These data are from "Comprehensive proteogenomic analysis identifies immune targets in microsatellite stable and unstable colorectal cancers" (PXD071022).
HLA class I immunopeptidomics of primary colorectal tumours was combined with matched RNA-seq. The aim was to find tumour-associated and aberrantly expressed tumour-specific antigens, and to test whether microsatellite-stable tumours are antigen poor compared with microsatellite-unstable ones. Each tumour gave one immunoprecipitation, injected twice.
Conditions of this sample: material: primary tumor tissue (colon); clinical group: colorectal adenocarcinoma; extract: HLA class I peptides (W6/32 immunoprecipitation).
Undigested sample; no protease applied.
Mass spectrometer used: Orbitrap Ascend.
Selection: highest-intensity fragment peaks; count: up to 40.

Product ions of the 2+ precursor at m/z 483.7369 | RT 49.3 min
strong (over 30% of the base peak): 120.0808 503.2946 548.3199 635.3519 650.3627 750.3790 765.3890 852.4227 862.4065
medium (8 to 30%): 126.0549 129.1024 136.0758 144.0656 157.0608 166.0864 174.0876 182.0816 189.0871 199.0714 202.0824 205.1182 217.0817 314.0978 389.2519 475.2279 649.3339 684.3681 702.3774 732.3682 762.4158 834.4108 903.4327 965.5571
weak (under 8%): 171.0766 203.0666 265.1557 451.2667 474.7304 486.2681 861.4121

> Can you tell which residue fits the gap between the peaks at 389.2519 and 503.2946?
Observed 114.0427, residue mass 114.0429, matched to asparagine (N).

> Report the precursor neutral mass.
With 1.00728 as the proton mass, (m/z − 1.00728) × 2 = 965.459 Da.

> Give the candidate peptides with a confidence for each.
1) NSDFNTRL, 99%

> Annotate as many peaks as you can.
120.0808 = imm(F) | 174.0876 = a2 | 202.0824 = b2 | 389.2519 = y3 | 474.7304 = parent-H2O^2 | 475.2279 = parent-NH3^2 | 486.2681 = y4-NH3 | 503.2946 = y4 | 650.3627 = y5 | 765.3890 = y6 | 834.4108 = y7-H2O | 852.4227 = y7

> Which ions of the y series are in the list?
y3, y4, y5, y6 and y7.

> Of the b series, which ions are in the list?
b2.

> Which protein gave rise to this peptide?
Proline-rich protein 15-like protein (PRR15L, Q9BU68), residues 48 to 55.